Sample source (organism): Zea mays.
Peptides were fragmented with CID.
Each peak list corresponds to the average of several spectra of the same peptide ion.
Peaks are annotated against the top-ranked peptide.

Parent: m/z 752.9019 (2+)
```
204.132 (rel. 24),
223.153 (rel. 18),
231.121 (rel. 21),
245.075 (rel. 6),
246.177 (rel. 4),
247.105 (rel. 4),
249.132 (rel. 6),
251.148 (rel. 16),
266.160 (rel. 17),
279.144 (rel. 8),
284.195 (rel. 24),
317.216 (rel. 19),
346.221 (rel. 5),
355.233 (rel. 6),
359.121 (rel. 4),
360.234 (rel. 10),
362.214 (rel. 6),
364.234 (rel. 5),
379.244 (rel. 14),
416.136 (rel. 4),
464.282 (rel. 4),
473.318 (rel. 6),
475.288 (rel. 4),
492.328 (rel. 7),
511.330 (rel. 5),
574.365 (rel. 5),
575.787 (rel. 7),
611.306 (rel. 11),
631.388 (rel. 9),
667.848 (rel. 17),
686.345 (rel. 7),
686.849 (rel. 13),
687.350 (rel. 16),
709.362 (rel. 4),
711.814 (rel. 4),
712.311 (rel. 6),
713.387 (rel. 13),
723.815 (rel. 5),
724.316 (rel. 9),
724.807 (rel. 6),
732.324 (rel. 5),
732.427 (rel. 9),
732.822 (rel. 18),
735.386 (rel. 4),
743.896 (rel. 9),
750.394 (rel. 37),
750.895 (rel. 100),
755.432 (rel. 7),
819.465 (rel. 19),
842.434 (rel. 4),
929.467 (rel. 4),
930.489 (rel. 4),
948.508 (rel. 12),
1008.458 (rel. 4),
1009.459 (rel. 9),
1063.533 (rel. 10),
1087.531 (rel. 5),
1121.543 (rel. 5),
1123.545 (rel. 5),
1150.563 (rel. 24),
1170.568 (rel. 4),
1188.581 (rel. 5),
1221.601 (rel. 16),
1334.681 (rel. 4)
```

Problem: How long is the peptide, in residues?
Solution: 15 residues in total.

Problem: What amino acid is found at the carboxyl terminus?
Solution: Arginine, i.e. R.

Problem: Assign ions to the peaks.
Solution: 284.195 b3, 355.233 b4, 360.234 y3, 473.318 y4, 574.365 y5, 575.787 y11++, 611.306 y12++, 631.388 y6, 667.848 y13++, 732.427 y7, 743.896 precursor-H2O++, 819.465 y8, 930.489 y9-H2O, 948.508 y9, 1063.533 y10, 1150.563 y11, 1221.601 y12, 1334.681 y13

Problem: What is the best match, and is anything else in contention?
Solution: GILASDESTGTIGKR (firm, 99%)

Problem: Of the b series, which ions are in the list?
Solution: b3 and b4.

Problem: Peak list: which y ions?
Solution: y3, y4, y5, y6, y7, y8, y9, y10, y11, y12 and y13.